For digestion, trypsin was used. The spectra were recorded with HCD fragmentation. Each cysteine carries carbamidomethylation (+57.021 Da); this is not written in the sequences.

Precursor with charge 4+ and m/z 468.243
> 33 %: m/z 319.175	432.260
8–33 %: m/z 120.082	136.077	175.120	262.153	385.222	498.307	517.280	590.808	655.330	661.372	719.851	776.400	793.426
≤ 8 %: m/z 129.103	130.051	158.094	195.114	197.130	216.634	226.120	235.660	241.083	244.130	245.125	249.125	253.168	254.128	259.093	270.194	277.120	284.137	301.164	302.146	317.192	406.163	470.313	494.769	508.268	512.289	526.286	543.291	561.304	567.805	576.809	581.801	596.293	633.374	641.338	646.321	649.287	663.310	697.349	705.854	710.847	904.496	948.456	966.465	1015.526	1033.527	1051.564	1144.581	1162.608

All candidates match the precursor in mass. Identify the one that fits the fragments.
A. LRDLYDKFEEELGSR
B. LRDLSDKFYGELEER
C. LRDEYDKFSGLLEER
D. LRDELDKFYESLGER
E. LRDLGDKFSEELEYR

Candidate A: LRDLYDKFEEELGSR. A count of matched b and y ions gives 18 for A, 4 for B, 3 for C, 6 for D and 4 for E.

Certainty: 99%
Assignments:
ion	m/z
imm(F)	120.082
imm(Y)	136.077
y1-NH3	158.094
y1	175.120
y4++	216.634
internal-EE-H2O	241.083
internal-DK	244.130
y2-NH3	245.125
internal-FE-CO	249.125
b2-NH3	253.168
internal-EE	259.093
y2	262.153
b2	270.194
internal-FE	277.120
y3-H2O	301.164
y3-NH3	302.146
y3	319.175
b3	385.222
internal-FEE	406.163
y4	432.260
a4	470.313
b4	498.307
b8-H2O++	517.280
b8++	526.286
y5-H2O	543.291
y5	561.304
b9-H2O++	581.801
b9++	590.808
y10-H2O++	596.293
a5	633.374
b10-H2O++	646.321
b10++	655.330
b5	661.372
b11-H2O++	710.847
b11++	719.851
b6	776.400
b7	904.496
y8-H2O	948.456
y8	966.465
b8	1051.564
b9-H2O	1162.608